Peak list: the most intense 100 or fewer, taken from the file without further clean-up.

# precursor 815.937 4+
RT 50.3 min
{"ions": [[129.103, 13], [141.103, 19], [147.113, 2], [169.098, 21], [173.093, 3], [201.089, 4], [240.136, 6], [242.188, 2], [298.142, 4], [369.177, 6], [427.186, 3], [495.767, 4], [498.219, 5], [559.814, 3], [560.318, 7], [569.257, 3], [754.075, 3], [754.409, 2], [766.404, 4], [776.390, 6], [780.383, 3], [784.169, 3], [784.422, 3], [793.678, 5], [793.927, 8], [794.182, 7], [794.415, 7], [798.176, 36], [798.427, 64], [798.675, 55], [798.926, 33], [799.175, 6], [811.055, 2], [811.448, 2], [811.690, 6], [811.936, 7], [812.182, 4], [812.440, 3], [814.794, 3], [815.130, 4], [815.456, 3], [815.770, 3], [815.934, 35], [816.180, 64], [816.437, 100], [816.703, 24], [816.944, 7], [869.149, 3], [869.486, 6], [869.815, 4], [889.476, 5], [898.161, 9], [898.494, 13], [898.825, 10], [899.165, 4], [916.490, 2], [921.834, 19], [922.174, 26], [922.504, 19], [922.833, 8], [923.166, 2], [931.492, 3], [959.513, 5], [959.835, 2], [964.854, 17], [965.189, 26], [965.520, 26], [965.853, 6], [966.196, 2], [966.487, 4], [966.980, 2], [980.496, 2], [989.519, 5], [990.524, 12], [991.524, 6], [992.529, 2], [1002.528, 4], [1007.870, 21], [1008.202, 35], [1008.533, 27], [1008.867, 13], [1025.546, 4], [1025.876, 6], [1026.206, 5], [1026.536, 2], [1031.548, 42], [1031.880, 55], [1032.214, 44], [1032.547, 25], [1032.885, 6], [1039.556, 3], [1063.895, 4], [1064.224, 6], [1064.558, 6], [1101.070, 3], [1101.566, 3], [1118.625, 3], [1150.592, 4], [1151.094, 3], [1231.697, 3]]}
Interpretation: APAEEASYTLLREQLEEVLKTLTDREQK [high, 99%]
PTMs: none
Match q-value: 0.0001
Protein: RNA polymerase sigma factor SigA (sigA, A0A1M6A647)
Order not fixed by the main ion series: Y8-Q14, L15-V18, T23-D24, R25-Q27
Fragment ions: 129.103 y1-H2O, 141.103 a2, 147.113 y1, 169.098 b2, 173.093 int(AE-CO), 201.089 int(AE), 240.136 b3, 242.188 int(LK), 298.142 int(PAE), 369.177 b4, 427.186 int(PAEE), 495.767 y8(2+), 498.219 b5, 559.814 y9(2+), 560.318 y4, 569.257 b6, 776.390 y6, 780.383 b14(2+), 798.176 y27(4+), 798.427 y27(4+)+i, 798.675 y27(4+)+2i, 798.926 y27(4+)+3i, 811.690 precursor-NH3(4+), 811.936 precursor-NH3(4+)+i, 812.182 precursor-NH3(4+)+2i, 812.440 precursor-NH3(4+)+3i, 815.934 precursor(4+), 816.180 precursor(4+)+i, 816.437 precursor(4+)+2i, 869.149 y21(3+), 869.486 y21(3+)+i, 869.815 y21(3+)+2i, 889.476 y7, 898.161 y22(3+), 898.494 y22(3+)+i, 898.825 y22(3+)+2i, 899.165 y22(3+)+3i, 921.834 y23(3+), 922.174 y23(3+)+i, 922.504 y23(3+)+2i, 922.833 y23(3+)+3i, 964.854 y24(3+), 965.189 y24(3+)+i, 965.520 y24(3+)+2i, 965.853 y24(3+)+3i, 990.524 y8, 991.524 y8+i, 992.529 y8+2i, 1007.870 y25(3+), 1008.202 y25(3+)+i, 1008.533 y25(3+)+2i, 1008.867 y25(3+)+3i, 1031.548 y26(3+), 1031.880 y26(3+)+i, 1032.214 y26(3+)+2i, 1032.547 y26(3+)+3i, 1063.895 y27(3+), 1064.224 y27(3+)+i, 1064.558 y27(3+)+2i, 1118.625 y9, 1231.697 y10

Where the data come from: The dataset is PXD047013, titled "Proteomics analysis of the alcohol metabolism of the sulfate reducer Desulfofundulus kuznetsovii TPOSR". Origin (species): Desulfofundulus sp. TPOSR. Cleavage enzyme: trypsin. The mass spectrometer used was Orbitrap Exploris 480, with HCD as the fragmentation method.